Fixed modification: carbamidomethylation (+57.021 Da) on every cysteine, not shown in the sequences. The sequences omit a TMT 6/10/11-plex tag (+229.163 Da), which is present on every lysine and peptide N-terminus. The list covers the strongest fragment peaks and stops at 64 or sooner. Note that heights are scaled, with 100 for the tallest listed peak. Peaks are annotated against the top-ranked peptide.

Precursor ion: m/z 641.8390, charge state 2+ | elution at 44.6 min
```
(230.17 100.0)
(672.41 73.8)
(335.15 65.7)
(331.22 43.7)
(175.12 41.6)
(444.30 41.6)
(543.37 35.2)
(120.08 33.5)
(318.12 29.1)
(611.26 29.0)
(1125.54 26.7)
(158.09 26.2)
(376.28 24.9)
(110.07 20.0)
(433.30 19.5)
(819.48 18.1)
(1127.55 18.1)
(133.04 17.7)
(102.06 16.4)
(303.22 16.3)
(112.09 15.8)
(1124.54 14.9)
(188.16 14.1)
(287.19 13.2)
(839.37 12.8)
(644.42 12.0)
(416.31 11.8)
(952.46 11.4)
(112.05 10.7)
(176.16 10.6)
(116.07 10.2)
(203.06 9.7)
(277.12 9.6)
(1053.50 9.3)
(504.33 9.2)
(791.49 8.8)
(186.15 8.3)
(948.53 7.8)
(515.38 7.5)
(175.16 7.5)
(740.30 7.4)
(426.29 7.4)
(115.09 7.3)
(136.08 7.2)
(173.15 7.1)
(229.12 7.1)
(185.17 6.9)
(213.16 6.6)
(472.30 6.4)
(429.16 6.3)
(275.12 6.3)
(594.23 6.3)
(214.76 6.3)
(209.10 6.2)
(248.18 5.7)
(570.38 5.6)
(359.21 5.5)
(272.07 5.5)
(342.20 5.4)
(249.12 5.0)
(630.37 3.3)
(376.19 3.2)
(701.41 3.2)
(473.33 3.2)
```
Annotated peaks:
mz,ion
175.12,y1 +R
335.15,y2 +C
611.26,y4 +FE
740.30,y5 +E
839.37,y6 +V
952.46,y7 +I
331.22,b1 +T
444.30,b2 +I
543.37,b3 +V
672.41,b4 +E
819.48,b5 +F
948.53,b6 +E
158.09,y1-NH3
318.12,y2-NH3
594.23,y4-NH3
426.29,b2-H2O
303.22,a1
416.31,a2
515.38,a3
644.42,a4
791.49,a5
185.17,IV-CO internal
213.16,IV internal
229.12,VE internal
249.12,EF-CO internal
277.12,EF internal
342.20,IVE internal
376.19,VEF internal
102.06,Imm-E
112.09,Imm-R-NH3
120.08,Imm-F
133.04,Imm-C(cam)
230.17,cleaved tag
Call: TIVEFECR (confidence 99%)
PTMs: only the fixed ones
Mass error: +3.5 ppm
Explained intensity: 70%
Protein match: CXXC motif containing zinc binding protein (Czib, Q8BHG2)
Location: 96-103
Protein's organism: Mus musculus
Neutral mass: 1281.663 Da
Stretches of unproven order: none

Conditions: Derived from Mus musculus. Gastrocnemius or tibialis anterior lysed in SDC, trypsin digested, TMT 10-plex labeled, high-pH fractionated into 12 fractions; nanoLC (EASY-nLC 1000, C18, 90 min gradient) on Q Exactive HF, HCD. The sample: material: skeletal muscle. Protease used: trypsin. The peptides were measured on Q Exactive HF.